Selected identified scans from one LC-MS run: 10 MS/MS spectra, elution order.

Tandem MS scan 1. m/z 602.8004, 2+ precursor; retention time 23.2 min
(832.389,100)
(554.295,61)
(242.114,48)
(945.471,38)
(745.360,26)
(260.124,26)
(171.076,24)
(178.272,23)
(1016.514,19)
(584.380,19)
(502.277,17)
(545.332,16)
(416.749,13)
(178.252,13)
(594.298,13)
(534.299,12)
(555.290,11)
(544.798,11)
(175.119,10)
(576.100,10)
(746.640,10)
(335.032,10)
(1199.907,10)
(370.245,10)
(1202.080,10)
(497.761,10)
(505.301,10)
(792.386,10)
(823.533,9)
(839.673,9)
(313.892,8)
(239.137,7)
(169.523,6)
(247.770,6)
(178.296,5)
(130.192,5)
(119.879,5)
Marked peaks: 832.39: y7+; 242.11: b3-H2O+; 945.47: y8+; 745.36: y6+; 260.12: b3+; 171.08: b2-H2O+; 1016.51: y9+; 502.28: y4+; 175.12: y1+
First choice: STALSNEQQAR
How sure: near certain, 99%
Mods: none
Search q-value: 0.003
Neutral mass: 1203.586 Da

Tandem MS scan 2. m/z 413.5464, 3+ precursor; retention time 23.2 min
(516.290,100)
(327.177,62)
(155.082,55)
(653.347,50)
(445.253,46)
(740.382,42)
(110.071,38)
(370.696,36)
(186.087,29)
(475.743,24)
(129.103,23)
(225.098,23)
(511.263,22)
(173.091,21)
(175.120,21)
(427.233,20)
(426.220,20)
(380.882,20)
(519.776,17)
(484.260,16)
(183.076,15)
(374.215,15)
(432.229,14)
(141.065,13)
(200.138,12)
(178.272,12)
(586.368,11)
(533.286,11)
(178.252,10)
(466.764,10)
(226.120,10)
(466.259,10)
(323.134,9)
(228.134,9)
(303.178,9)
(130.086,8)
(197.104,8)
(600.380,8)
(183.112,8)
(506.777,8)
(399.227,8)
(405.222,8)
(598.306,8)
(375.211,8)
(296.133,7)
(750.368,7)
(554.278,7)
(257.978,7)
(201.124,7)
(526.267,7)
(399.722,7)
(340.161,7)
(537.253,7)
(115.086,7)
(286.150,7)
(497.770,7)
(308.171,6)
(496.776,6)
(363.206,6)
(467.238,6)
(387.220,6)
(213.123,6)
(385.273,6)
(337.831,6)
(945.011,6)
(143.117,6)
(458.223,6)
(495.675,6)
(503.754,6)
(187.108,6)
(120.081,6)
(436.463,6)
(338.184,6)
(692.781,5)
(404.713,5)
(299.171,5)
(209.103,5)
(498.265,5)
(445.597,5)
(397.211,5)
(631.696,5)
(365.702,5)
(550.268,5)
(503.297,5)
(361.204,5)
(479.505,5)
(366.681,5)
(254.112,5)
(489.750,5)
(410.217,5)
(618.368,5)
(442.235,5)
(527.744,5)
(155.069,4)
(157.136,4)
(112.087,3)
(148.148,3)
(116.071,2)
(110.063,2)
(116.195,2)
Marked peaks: 516.29: y5+; 327.18: y6++; 653.35: y6+; 445.25: y4+; 740.38: y7+; 110.07: immonium H; 370.70: y7++; 186.09: internal AN; 475.74: y9-NH3++; 225.10: internal SH; 511.26: y10-NH3++; 173.09: a2+; 175.12: y1+; 427.23: y8++; 519.78: y10++; 484.26: y9++; 183.08: b2-H2O+; 374.22: y3+; 200.14: internal NL-CO; 228.13: internal NL; 303.18: y2+; 197.10: internal SH-CO; 183.11: internal LS-H2O; 296.13: internal SHA; 201.12: internal LS; 286.15: y2-NH3+; 338.18: internal LSH; 299.17: internal ANL; 209.10: internal HA; 254.11: b3-H2O+; 112.09: immonium R-NH3
First choice: EAANLSHAAAQR
How sure: near certain, 99%
Mods: none
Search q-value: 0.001
Neutral mass: 1237.617 Da

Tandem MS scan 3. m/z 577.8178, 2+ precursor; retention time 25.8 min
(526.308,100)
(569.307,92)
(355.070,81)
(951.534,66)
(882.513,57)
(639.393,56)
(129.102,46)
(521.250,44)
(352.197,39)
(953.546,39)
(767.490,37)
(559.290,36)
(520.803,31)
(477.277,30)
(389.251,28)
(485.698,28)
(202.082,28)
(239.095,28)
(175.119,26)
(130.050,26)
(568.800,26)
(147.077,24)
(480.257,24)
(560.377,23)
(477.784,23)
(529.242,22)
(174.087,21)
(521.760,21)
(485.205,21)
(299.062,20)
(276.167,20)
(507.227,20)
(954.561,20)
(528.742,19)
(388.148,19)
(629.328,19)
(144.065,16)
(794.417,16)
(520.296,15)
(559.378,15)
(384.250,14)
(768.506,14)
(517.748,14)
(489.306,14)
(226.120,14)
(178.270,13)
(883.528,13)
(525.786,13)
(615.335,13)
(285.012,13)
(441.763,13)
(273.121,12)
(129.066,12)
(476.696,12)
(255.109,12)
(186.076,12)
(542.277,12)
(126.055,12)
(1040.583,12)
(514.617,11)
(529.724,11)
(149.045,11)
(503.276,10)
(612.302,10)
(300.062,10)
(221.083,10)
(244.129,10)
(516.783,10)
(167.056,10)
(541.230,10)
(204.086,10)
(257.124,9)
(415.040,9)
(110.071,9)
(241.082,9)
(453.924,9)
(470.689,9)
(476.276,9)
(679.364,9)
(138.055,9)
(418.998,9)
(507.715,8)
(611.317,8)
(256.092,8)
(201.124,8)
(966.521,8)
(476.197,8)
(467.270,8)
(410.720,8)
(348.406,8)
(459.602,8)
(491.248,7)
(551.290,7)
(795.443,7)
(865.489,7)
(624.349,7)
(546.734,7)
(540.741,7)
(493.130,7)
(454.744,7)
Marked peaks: 526.31: y4+; 569.31: precursor-NH3++; 882.51: y7+; 639.39: y5+; 352.20: internal HIT; 953.55: y8+; 767.49: y6+; 520.80: y9++; 477.28: y8++; 389.25: y3+; 202.08: b2+; 175.12: y1+; 174.09: a2+; 276.17: y2+; 388.15: b4+; 629.33: b6+; 384.25: y6++; 441.76: y7++; 273.12: b3+; 255.11: b3-H2O+; 1040.58: y9+; 612.30: b6-NH3+; 110.07: immonium H; 611.32: b6-H2O+; 256.09: b3-NH3+; 865.49: y7-NH3+
First choice: NSADKIHITR
How sure: near certain, 99%
Mods: none
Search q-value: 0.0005
Neutral mass: 1153.621 Da

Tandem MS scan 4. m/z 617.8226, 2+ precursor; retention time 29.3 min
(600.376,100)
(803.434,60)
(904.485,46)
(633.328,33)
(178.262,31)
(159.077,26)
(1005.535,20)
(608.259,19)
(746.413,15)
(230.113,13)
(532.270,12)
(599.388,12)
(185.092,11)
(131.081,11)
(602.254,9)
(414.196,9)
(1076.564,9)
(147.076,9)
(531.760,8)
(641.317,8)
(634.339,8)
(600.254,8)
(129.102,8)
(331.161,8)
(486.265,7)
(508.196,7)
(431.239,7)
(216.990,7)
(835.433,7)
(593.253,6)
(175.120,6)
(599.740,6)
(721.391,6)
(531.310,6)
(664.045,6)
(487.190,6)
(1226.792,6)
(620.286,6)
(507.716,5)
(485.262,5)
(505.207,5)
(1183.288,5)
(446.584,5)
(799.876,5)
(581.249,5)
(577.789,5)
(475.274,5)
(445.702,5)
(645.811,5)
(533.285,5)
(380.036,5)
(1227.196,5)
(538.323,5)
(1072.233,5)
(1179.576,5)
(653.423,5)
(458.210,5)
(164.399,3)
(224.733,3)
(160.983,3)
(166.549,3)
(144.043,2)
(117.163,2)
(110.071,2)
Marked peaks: 803.43: y7+; 904.49: y8+; 633.33: y5+; 159.08: b2+; 1005.54: y9+; 746.41: y6+; 230.11: b3+; 131.08: a2+; 414.20: b5-H2O+; 1076.56: y10+; 331.16: b4+; 431.24: y3+; 175.12: y1+
First choice: SAATTGLTTQQR
How sure: near certain, 99%
Mods: none
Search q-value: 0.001
Neutral mass: 1233.631 Da

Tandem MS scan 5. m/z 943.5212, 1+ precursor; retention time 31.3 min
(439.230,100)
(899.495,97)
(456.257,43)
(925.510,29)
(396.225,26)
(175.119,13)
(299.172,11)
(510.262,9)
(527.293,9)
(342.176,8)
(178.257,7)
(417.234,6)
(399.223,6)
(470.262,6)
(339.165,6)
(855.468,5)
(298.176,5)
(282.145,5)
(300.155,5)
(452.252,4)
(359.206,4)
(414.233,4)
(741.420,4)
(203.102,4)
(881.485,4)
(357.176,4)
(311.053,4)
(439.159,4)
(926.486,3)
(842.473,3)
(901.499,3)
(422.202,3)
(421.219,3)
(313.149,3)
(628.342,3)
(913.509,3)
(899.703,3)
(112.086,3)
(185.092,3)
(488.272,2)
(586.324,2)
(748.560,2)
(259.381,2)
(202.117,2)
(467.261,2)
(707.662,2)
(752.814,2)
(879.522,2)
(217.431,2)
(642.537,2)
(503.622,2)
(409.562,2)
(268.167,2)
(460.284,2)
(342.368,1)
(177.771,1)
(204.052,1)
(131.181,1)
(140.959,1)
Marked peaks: 439.23: y4-NH3+; 456.26: y4+; 925.51: precursor-H2O+; 175.12: y1+; 510.26: y5-NH3+; 527.29: y5+; 417.23: b4+; 399.22: b4-H2O+; 470.26: b5-H2O+; 282.15: internal PPS; 359.21: y3+; 741.42: y7+; 203.10: b2+; 926.49: precursor-NH3+; 842.47: y8+; 628.34: y6+; 112.09: immonium R-NH3; 185.09: internal PS; 488.27: b5+
First choice: TTITAPPSR
How sure: near certain, 99%
Mods: none
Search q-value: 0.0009
Neutral mass: 942.514 Da

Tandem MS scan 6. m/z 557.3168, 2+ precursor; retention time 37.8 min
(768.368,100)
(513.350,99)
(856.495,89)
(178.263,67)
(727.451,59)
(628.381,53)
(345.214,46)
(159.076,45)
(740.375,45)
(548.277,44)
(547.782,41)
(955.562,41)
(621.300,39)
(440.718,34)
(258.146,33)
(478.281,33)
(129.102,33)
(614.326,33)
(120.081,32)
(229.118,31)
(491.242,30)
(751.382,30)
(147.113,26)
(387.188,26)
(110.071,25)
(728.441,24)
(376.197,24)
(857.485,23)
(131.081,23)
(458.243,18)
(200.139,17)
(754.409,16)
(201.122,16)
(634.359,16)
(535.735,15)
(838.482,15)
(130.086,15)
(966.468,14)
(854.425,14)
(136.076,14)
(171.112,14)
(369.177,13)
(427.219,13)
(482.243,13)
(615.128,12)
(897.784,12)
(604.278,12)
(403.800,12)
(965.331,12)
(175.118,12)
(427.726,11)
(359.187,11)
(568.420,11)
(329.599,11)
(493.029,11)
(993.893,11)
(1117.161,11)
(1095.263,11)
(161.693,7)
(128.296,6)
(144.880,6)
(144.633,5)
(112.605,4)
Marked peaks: 513.35: y4+; 856.50: y7+; 727.45: y6+; 628.38: y5+; 159.08: b2+; 955.56: y8+; 258.15: b3+; 478.28: y8++; 129.10: y1-H2O+; 147.11: y1+; 387.19: b4+; 131.08: a2+; 838.48: y7-H2O+; 130.09: y1-NH3+; 369.18: b4-H2O+
First choice: SAVEVDPIRK
How sure: near certain, 99%
Mods: none
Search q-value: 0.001
Neutral mass: 1112.619 Da

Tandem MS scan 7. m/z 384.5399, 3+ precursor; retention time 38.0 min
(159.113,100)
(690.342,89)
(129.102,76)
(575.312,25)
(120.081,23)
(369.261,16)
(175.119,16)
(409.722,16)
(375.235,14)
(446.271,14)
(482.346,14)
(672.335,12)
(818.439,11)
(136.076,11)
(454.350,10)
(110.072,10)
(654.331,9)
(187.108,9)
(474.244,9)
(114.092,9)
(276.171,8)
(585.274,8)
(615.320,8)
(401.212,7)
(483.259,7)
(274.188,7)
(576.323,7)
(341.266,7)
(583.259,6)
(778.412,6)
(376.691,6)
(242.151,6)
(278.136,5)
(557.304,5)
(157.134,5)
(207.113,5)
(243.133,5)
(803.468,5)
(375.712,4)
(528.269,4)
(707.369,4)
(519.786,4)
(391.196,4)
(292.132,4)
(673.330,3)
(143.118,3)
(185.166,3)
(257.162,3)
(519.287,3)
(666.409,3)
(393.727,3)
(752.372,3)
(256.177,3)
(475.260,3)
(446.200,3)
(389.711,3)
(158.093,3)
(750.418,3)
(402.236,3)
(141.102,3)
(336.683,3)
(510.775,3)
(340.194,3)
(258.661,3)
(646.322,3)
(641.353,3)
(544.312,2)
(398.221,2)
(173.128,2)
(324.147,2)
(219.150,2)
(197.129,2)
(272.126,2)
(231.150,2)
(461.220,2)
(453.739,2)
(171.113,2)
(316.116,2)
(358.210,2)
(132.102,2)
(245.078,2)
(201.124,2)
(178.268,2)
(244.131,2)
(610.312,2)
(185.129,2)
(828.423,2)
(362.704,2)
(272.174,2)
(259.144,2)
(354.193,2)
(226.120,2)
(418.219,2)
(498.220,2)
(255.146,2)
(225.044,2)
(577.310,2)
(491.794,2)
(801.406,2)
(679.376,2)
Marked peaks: 159.11: a2+; 690.34: y6+; 575.31: y5+; 120.08: immonium F; 175.12: y1+; 409.72: y7++; 375.24: y3+; 446.27: y4+; 672.34: y6-H2O+; 818.44: y7+; 187.11: b2+; 276.17: internal FK; 401.21: y7-NH3++; 483.26: y8++; 274.19: y2+; 557.30: y5-H2O+; 391.20: internal FKD; 257.16: y2-NH3+; 256.18: y2-H2O+; 158.09: y1-NH3+; 173.13: internal TV-CO; 316.12: internal DEA; 358.21: y3-NH3+; 245.08: internal DE; 201.12: internal TV; 244.13: internal KD; 801.41: y7-NH3+
First choice: SVFKDEATVR
How sure: near certain, 99%
Mods: none
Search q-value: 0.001
Neutral mass: 1150.598 Da

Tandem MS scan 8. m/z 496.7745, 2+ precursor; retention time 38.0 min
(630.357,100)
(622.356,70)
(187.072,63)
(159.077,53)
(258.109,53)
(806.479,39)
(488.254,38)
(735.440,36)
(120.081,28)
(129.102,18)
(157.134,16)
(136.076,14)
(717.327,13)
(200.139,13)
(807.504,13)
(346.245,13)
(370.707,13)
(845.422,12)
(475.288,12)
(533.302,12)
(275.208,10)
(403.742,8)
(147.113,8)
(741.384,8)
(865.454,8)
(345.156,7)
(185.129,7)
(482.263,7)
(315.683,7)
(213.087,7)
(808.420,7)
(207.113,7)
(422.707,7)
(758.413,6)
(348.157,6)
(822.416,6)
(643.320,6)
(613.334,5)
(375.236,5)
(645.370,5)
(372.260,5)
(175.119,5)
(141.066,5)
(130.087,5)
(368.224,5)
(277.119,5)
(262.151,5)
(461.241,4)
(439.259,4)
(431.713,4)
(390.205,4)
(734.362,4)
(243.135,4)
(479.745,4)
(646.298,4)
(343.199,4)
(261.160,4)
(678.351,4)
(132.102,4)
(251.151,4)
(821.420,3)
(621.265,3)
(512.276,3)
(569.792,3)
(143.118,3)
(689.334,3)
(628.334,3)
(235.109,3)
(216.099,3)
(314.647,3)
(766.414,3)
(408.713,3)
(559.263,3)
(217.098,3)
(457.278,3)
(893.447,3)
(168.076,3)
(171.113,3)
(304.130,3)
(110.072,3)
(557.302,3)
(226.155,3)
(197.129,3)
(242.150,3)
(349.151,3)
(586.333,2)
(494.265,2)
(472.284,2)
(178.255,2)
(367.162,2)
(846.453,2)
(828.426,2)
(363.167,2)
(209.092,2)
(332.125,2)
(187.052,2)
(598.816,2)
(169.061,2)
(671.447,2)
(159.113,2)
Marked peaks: 622.36: y5+; 187.07: b2+; 159.08: a2+; 258.11: b3+; 806.48: y7+; 735.44: y6+; 120.08: immonium F; 129.10: y1-H2O+; 157.13: internal AI-CO; 200.14: internal AK; 346.25: y3+; 475.29: y4+; 275.21: y2+; 403.74: y7++; 147.11: y1+; 185.13: internal AI; 348.16: internal FEA; 130.09: y1-NH3+; 368.22: y6++; 277.12: internal FE; 461.24: internal AIFE; 439.26: y8++; 390.21: internal IFE; 261.16: internal IF; 457.28: y4-H2O+; 828.43: b8-H2O+; 169.06: b2-H2O+
First choice: DAAIFEAKK
How sure: near certain, 99%
Mods: none
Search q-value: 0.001
Neutral mass: 991.534 Da

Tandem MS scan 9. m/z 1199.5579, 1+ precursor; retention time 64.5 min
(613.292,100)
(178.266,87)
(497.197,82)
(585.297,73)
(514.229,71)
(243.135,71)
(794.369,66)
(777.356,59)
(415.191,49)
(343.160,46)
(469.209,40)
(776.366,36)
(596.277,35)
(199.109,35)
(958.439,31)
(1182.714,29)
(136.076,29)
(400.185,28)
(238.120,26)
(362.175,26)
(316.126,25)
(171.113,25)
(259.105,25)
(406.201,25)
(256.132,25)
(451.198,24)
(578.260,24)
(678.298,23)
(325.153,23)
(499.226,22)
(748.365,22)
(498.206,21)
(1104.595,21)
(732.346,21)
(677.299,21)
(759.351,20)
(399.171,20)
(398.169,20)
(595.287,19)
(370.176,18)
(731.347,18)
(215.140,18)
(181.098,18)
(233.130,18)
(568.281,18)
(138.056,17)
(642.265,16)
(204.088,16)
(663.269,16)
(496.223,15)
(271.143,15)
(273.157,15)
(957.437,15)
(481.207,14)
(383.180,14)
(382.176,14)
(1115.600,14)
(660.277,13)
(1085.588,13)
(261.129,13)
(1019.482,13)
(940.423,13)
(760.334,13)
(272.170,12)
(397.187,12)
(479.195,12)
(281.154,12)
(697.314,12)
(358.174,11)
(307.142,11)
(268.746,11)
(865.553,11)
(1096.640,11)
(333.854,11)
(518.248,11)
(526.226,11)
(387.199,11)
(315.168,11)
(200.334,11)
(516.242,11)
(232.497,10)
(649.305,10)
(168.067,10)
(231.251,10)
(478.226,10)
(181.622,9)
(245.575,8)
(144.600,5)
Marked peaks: 514.23: internal PTGSGN; 243.14: b2+; 794.37: y8+; 777.36: y8-NH3+; 776.37: y8-H2O+; 596.28: y6+; 136.08: immonium Y; 400.19: internal PTGSG; 238.12: internal PTG-H2O; 362.18: internal YPT; 316.13: internal GSGN; 259.11: internal SGN; 406.20: b3+; 256.13: internal PTG; 578.26: y6-H2O+; 748.37: b7+; 215.14: a2+; 271.14: internal GNV; 957.44: y9+; 940.42: y9-NH3+; 281.15: y2+; 697.31: y7+; 358.17: internal SGNV
First choice: IEYPTGSGNVY
How sure: near certain, 99%
Mods: none
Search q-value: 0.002
Neutral mass: 1198.551 Da

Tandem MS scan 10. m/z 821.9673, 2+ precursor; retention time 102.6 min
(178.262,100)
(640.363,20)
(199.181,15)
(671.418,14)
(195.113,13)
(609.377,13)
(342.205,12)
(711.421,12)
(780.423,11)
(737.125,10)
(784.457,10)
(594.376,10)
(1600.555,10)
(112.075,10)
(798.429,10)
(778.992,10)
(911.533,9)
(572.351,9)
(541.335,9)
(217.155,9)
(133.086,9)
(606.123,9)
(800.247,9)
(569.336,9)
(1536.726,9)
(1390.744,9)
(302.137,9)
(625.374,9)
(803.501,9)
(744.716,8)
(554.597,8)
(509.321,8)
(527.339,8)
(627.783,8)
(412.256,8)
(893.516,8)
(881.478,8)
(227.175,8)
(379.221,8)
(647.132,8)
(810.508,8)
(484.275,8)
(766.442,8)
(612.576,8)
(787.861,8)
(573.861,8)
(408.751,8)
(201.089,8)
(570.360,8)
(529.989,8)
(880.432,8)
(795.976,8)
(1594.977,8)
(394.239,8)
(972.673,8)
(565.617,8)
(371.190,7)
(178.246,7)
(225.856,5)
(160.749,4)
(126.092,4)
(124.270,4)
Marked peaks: 640.36: b7+; 199.18: a2+; 342.21: b3+; 780.42: b9-H2O+; 798.43: b9+; 911.53: b10+; 217.16: y2+; 893.52: b10-H2O+; 227.18: b2+; 484.28: b5+
First choice: LLDAAGVASLLTTAEVV
How sure: very likely, 90%
Mods: none
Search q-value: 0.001
Neutral mass: 1641.920 Da

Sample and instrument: Sample: Homo sapiens. The study profiles HLA class I and class II (HLA-DR) ligandomes of primary acute myeloid leukemia tumor samples and two AML cell lines to look for endogenous neoantigens from recurrent shared mutations such as NPM1. Thirteen patient PBMC samples were each measured three times with complementary acquisition methods on an Orbitrap Elite, and the cell lines were measured on a Fusion Lumos. The sample: clinical group: acute myeloid leukemia; extract: HLA-bound peptides (immunoprecipitation). Digestion enzyme: none used. Ions fragmented via HCD.